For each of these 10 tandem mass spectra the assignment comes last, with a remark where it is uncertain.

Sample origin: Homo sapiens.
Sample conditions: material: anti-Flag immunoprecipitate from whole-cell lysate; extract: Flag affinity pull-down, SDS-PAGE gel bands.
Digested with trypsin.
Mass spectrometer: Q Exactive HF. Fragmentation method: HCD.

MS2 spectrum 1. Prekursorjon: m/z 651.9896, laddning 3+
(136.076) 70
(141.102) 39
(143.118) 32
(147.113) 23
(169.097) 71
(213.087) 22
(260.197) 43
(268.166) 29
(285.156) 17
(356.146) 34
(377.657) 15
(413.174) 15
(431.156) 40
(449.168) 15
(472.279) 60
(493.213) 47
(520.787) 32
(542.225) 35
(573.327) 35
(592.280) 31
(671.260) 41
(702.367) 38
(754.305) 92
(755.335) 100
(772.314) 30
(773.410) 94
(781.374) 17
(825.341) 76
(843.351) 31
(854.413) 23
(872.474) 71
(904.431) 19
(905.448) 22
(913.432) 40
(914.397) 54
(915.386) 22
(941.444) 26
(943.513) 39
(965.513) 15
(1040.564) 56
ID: not identified

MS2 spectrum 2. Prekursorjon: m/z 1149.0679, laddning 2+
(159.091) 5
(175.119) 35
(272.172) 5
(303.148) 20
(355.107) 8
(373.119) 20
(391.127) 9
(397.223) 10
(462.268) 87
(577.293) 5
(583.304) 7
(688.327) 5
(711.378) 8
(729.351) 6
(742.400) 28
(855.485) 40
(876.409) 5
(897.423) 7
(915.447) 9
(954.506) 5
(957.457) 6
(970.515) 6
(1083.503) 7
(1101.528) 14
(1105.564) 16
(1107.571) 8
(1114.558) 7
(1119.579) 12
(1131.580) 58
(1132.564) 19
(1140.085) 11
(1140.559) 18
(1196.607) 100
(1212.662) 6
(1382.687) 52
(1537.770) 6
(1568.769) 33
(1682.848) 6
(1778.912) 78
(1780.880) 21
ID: E(me)SC(cam)KPIWWPEDIPWANVR, fairly confident
Matched peaks:
* 159.091 = immonium W
* 175.119 = y1
* 373.119 = b3-H2O
* 391.127 = b3
* 397.223 = PIW internal
* 583.304 = PIWW internal
* 729.351 = b6
* 742.400 = y6
* 855.485 = y7
* 897.423 = b7-H2O
* 915.447 = b7
* 970.515 = y8
* 1083.503 = b8-H2O
* 1101.528 = b8
* 1140.559 = precursor-NH3 2+
* 1196.607 = y10
* 1382.687 = y11
* 1568.769 = y12
* 1778.912 = y14

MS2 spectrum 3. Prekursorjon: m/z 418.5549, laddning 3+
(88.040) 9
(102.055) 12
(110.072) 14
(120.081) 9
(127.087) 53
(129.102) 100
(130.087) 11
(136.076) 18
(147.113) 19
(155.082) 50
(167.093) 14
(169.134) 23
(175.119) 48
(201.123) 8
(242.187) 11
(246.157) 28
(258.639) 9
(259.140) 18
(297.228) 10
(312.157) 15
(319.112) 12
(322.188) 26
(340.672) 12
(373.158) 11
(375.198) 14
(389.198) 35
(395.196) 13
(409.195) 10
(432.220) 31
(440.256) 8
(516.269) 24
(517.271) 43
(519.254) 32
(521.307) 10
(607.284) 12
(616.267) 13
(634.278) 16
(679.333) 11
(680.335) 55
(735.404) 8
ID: (pyro)-EALKPVDSGEAR, leaning
Matched peaks:
* 88.040 = immonium D
* 102.055 = immonium E
* 155.082 = a2
* 175.119 = y1
* 246.157 = y2
* 312.157 = PVD internal
* 375.198 = y3
* 432.220 = y4
* 519.254 = y5
* 521.307 = b5
* 616.267 = y6-H2O
* 634.278 = y6
* 735.404 = b7

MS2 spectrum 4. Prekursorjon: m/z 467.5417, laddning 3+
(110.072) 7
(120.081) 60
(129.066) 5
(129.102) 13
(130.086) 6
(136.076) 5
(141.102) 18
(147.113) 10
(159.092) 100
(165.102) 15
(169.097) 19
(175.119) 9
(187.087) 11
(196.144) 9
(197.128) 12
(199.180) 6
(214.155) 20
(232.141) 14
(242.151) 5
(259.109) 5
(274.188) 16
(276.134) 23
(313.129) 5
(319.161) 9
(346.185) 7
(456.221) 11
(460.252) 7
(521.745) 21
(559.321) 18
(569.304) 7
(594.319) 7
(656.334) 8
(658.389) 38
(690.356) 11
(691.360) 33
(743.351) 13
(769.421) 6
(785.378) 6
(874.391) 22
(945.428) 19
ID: DGWPAMC(pam)IHGDK, fairly confident
Matched peaks:
* 110.072 = immonium H
* 129.102 = y1-H2O
* 130.086 = y1-NH3
* 147.113 = y1
* 159.092 = immonium W
* 319.161 = y3
* 456.221 = y4
* 521.745 = y9 2+
* 569.304 = y5
* 743.351 = y6
* 874.391 = y7
* 945.428 = y8

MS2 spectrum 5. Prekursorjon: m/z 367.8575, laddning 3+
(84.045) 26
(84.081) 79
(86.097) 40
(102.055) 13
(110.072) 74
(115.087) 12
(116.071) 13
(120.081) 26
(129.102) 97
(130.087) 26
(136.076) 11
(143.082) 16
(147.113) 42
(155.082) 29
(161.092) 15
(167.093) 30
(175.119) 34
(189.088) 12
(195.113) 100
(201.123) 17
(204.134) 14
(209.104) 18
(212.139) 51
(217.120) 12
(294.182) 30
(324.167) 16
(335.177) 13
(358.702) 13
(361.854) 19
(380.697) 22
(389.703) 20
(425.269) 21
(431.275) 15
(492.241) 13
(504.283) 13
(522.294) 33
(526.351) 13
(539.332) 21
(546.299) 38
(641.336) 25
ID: no peptide assigned

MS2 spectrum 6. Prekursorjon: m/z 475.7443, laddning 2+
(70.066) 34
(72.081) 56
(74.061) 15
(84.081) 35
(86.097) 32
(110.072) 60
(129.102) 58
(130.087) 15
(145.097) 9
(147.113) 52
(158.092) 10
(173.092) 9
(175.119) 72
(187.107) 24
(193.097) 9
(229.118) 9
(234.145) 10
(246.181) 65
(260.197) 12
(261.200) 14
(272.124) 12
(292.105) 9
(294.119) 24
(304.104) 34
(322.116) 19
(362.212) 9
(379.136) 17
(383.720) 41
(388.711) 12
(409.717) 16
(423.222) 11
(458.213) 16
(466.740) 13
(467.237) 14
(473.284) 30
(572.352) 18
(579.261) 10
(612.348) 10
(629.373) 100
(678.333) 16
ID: D(-h2o)SHGVAQVR, tentative; DS(-h2o)HGVAQVR, doubtful
Too few site-determining ions to place the modification firmly.
Matched peaks (top candidate):
* 72.081 = immonium V
* 110.072 = immonium H
* 158.092 = y1-NH3
* 175.119 = y1
* 294.119 = a3
* 304.104 = b3-H2O
* 322.116 = b3
* 379.136 = b4
* 383.720 = y7 2+
* 466.740 = precursor-H2O 2+
* 473.284 = y4
* 572.352 = y5
* 612.348 = y6-NH3
* 629.373 = y6

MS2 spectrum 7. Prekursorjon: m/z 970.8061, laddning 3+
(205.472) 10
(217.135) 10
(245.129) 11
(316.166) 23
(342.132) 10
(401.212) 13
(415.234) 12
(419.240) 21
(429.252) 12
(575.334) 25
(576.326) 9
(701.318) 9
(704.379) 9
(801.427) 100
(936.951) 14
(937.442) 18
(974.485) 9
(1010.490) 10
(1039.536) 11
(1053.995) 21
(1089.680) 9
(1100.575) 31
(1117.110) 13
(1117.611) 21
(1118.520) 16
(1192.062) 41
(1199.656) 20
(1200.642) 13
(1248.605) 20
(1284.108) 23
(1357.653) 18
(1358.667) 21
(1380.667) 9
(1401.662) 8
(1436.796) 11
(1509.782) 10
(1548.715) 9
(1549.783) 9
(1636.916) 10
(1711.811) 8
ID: VPFALFESFPEDFYVEGLPEGVPFR and a sodium ion in place of a proton (+21.982 Da), position not fixed by the fragments, fairly confident
Matched peaks:
* 217.135 = PF-CO internal
* 245.129 = PF internal
* 316.166 = PFA internal
* 401.212 = y7 2+
* 415.234 = b4
* 419.240 = y3
* 429.252 = PFAL internal
* 575.334 = y5
* 704.379 = y6
* 801.427 = y7
* 936.951 = y16 2+
* 1010.490 = y17 2+
* 1053.995 = y18 2+
* 1100.575 = y10
* 1118.520 = y19 2+
* 1192.062 = y20 2+
* 1199.656 = y11
* 1248.605 = y21 2+
* 1284.108 = y22 2+
* 1357.653 = y23 2+
* 1401.662 = b12
* 1509.782 = y13
* 1548.715 = b13

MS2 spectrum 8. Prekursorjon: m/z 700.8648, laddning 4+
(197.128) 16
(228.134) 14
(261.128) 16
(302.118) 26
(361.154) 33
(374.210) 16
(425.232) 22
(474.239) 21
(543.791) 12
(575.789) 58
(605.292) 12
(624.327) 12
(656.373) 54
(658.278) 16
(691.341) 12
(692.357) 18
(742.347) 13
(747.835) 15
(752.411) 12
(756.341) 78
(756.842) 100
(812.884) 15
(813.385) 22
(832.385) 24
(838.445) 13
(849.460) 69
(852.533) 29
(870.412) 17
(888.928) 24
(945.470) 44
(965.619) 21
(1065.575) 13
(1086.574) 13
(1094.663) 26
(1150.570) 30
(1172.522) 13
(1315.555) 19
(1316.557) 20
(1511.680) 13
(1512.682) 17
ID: unidentified

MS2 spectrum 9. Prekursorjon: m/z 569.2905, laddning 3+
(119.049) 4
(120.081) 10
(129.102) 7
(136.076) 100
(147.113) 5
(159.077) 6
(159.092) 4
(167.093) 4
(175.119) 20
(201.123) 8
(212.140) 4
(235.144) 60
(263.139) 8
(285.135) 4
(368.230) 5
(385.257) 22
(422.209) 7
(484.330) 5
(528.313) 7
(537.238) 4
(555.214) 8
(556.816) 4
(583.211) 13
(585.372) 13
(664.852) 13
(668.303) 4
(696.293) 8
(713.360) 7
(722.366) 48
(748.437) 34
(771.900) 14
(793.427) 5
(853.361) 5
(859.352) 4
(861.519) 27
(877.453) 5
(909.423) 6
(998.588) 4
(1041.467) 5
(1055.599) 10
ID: YVDSEGH(cam)LYTVPIR, tentative; YVDSE(cam)GHLYTVPIR, doubtful
Too few site-determining ions to place the modification firmly.
Matched peaks (top candidate):
* 136.076 = immonium Y
* 175.119 = y1
* 201.123 = TV internal
* 235.144 = a2
* 263.139 = b2
* 368.230 = y3-NH3
* 385.257 = y3
* 484.330 = y4
* 556.816 = y9 2+
* 585.372 = y5
* 664.852 = y11 2+
* 713.360 = y12-H2O 2+
* 722.366 = y12 2+
* 748.437 = y6
* 771.900 = y13 2+
* 861.519 = y7
* 1055.599 = y8

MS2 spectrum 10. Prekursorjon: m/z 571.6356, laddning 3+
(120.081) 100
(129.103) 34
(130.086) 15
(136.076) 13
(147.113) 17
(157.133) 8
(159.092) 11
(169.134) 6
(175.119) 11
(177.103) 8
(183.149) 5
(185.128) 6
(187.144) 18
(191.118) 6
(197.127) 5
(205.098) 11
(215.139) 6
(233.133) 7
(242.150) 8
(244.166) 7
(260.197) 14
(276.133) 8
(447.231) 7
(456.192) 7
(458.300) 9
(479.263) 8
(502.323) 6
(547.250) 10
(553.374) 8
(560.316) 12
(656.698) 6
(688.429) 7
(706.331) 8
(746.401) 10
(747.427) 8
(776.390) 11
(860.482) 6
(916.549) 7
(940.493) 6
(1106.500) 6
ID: M(ox)LHNHFDLSVIELK as its M+1 isotope, fairly confident
Matched peaks:
* 120.081 = immonium F
* 129.103 = y1-H2O
* 130.086 = y1-NH3
* 147.113 = y1
* 197.127 = b2-CH4SO
* 233.133 = a2
* 260.197 = y2
* 456.192 = b7 2+
* 502.323 = y4
* 547.250 = b9-H2O 2+
* 688.429 = y6
* 916.549 = y8